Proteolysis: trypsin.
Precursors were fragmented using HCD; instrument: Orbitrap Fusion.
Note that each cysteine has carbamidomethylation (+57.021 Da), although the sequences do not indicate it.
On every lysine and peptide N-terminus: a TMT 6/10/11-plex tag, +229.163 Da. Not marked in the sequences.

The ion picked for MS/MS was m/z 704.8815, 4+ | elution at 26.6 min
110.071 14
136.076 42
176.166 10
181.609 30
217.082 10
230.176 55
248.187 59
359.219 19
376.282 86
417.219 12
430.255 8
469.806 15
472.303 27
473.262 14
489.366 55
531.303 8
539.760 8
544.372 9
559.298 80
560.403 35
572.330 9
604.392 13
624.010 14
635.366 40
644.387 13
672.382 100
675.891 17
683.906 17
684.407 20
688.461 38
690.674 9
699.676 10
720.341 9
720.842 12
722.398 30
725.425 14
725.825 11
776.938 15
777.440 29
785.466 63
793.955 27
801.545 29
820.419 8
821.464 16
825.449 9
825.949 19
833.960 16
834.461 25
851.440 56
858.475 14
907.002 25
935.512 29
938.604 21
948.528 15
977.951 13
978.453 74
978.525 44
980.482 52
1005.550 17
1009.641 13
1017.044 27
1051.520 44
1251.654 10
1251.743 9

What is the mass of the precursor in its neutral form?
Take the m/z, subtract 1.00728, multiply what remains by 4, and you get 2815.497 Da.

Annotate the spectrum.
- immonium H, 110.071
- immonium Y, 136.076
- b1, 359.219
- y1, 376.282
- y6++, 469.806
- b2, 472.303
- y2, 489.366
- y3, 560.403
- b3, 635.366
- y10++, 683.906
- y10++ M+1, 684.407
- y4, 688.461
- b4, 722.398
- y12++, 776.938
- y5, 801.545
- y13-NH3++, 825.449
- y13++, 833.960
- y13++ M+1, 834.461
- b5, 851.440
- y6, 938.604
- b6, 980.482
- y7, 1009.641
- b7, 1051.520

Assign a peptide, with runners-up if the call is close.
ELYSEEAVNGETQQAHLQAIK
Est. probability: 0.99

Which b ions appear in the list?
b1, b2, b3, b4, b5, b6 and b7.

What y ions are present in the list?
y1, y2, y3, y4, y5, y6, y7, y10, y12 and y13.

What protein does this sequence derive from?
Beta-glucuronidase (uidA, P05804), residues 373 to 393.